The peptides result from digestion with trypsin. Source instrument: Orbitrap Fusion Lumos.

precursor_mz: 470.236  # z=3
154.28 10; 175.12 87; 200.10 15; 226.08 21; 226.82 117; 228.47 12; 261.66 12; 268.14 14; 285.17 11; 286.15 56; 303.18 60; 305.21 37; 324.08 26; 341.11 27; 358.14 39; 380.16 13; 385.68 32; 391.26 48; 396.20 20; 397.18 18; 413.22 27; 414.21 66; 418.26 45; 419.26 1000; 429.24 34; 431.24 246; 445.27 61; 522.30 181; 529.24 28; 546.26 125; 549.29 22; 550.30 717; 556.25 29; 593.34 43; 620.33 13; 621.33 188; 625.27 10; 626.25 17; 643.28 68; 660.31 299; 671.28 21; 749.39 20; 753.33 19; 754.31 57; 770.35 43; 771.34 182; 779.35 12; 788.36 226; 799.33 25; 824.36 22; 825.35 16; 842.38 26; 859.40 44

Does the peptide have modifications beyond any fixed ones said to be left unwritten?
Yes, this peptide has a TMTpro tag on the N-terminus.

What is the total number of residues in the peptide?
9 residues.

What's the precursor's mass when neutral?
Applying (m/z − 1.00728) × 3 yields 1407.686 Da.

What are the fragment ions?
[(175.12, "y1"), (303.18, "y2"), (431.24, "y3"), (546.26, "y4"), (660.31, "y5"), (788.36, "y6"), (859.40, "y7"), (419.26, "b1"), (550.30, "b2"), (621.33, "b3"), (749.39, "b4"), (285.17, "y2-H2O"), (286.15, "y2-NH3"), (413.22, "y3-H2O"), (414.21, "y3-NH3"), (529.24, "y4-NH3"), (643.28, "y5-NH3"), (770.35, "y6-H2O"), (771.34, "y6-NH3"), (385.68, "y6-H2O^2+"), (842.38, "y7-NH3"), (391.26, "a1"), (522.30, "a2"), (593.34, "a3"), (200.10, "int(AQ)"), (358.14, "int(QND)"), (305.21, "tag ion")]

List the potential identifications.
[TMTpro]-NMAQNDQQR
P(correct): 99%

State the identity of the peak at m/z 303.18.
Peak at m/z 303.18, assigned y2: the last 2 residues (QR), charge 1+.

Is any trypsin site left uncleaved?
None were missed.